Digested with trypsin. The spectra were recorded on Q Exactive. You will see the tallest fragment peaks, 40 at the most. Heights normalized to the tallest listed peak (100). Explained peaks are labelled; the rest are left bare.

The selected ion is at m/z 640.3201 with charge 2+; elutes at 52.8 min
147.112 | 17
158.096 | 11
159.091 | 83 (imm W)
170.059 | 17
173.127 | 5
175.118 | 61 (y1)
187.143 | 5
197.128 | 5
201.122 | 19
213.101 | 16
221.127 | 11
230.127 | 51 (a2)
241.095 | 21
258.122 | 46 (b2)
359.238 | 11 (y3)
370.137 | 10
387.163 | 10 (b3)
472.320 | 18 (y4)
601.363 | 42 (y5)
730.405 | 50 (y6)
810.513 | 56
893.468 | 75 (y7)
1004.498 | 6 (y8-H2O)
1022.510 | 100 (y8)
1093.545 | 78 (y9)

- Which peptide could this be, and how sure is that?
  WAEYEELALR, confident

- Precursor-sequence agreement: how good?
  Against the calculated m/z of 640.3195, the error is +0.9 ppm.

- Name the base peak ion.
  m/z 1022.510 corresponds to y8, i.e. the last 8 residues (EYEELALR), charge 1+.